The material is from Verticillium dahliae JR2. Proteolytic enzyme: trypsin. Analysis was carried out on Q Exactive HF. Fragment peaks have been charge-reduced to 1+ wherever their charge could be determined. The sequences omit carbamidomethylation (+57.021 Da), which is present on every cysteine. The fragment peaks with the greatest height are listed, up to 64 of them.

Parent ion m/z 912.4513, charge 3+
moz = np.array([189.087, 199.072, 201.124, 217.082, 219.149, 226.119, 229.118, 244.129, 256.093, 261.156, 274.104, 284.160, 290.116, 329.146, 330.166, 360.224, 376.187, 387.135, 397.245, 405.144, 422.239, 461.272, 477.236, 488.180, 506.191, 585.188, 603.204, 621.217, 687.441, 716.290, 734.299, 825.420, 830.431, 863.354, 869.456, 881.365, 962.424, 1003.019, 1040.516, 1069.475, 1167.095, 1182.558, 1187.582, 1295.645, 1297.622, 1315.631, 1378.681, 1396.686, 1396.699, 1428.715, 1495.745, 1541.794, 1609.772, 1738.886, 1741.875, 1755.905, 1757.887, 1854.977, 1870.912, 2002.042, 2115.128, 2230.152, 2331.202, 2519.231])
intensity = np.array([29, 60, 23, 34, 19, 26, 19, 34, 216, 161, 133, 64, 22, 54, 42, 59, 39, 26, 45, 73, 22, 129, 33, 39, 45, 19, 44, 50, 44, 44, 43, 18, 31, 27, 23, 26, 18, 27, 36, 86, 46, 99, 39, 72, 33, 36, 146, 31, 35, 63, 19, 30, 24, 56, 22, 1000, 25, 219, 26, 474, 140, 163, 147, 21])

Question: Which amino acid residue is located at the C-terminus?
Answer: Lysine [K].

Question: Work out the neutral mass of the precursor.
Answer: 2734.332 Da = 3 × (m/z − 1.00728).

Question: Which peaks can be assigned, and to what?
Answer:
ion	m/z
y_2	261.156
y_3	360.224
y_4	461.272
y_6	687.441
y_16	1755.905
y_17	1854.977
y_18	2002.042
y_19	2115.128
y_20	2230.152
y_21	2331.202
b_2	217.082
b_3	274.104
b_4	405.144
b_5	506.191
b_6	621.217
b_7	734.299
b_8	881.365
y_2-17	244.129
y_16-17	1738.886
y_16-18^2	869.456
b_2-18	199.072
b_3-18	256.093
b_4-18	387.135
b_5-18	488.180
b_6-18	603.204
b_7-18	716.290
b_8-18	863.354
b_9-18	962.424
a_2	189.087
int SI	201.124
int DI	229.118
int TGM	290.116
int TDI	330.166
int DIF	376.187
int TDIF	477.236

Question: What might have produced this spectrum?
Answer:
- DTGMTDIFVPCGGRPESIDLITVNK	99%

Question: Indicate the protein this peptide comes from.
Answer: NAD-specific glutamate dehydrogenase (VDGE_05703, A0A444S7R6), residues 860 to 884; the same sequence is also encoded elsewhere (other genes: 1).